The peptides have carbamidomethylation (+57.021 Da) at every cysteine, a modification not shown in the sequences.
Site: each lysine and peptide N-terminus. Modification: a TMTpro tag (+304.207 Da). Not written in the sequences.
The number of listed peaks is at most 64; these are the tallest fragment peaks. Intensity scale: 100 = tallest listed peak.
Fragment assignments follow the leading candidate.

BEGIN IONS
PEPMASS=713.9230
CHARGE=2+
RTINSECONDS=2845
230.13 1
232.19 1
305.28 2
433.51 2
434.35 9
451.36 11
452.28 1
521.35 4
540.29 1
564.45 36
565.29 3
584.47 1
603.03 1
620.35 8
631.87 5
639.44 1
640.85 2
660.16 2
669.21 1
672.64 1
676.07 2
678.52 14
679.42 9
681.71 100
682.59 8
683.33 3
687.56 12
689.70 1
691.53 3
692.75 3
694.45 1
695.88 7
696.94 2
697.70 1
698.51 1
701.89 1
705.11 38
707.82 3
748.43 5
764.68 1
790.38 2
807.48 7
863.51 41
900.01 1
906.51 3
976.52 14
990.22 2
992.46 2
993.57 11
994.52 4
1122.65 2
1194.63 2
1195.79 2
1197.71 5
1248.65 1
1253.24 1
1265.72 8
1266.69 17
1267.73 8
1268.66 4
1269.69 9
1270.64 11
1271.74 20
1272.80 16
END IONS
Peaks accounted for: 451.36 y1 +K, 564.45 y2 +L, 679.42 y3 +D, 807.48 y4 +Q, 906.51 y5 +V, 993.57 y6 +S, 434.35 b1 +E, 521.35 b2 +S, 620.35 b3 +V, 748.43 b4 +Q, 863.51 b5 +D, 976.52 b6 +L, 790.38 y4-NH3, 705.11 precursor-H2O^2+, 452.28 y1 iso1, 565.29 y2 iso1, 994.52 y6 iso1
Candidate sequences:
1. ESVQDLK (high)
Chemical formula: C50[13C]14H109N11[15N]4O20
Precursor error: -0.7 ppm
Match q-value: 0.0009
Measured neutral mass: 1425.831 Da
Order not fixed by the main ion series: none

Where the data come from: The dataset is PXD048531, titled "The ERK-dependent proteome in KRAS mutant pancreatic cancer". The sample was taken from Homo sapiens. Proteins were cut into peptides with trypsin. The mass spectrometer used was Orbitrap Fusion Lumos, with CID as the fragmentation method. Fragment m/z values are accurate only to about 0.5.